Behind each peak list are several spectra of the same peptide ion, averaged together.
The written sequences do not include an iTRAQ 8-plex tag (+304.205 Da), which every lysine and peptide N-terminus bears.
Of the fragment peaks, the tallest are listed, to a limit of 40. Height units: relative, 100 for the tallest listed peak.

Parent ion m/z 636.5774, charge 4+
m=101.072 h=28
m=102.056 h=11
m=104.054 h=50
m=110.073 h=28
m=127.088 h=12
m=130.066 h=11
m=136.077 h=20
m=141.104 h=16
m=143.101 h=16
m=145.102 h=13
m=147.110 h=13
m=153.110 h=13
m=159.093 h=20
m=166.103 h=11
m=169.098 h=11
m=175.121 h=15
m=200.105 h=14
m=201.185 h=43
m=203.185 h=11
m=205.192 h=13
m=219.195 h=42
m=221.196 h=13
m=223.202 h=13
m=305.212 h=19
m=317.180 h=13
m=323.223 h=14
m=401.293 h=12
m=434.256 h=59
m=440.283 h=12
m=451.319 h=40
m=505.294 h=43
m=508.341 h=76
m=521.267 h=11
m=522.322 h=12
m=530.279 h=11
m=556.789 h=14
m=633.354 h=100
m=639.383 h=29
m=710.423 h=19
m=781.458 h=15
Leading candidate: EAQPAGNSAMMDALAAAMGK, highly likely, 90%
Chemical formula: C92[13C]14H179N29[15N]2O34S3
Calculated mass: 2542.2803 Da
Bonds covered: 8 of 19
Ions assigned: 451.319 is y1, 508.341 is y2, 639.383 is y3, 710.423 is y4, 781.458 is y5, 434.256 is b1, 505.294 is b2, 633.354 is b3, 141.104 is internal-PA-CO, 169.098 is internal-PA, 200.105 is internal-AQ, 101.072 is immonium Q, 102.056 is immonium E, 104.054 is immonium M, 305.212 is tag ion

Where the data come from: This sample is of Escherichia coli origin. Ions fragmented via HCD.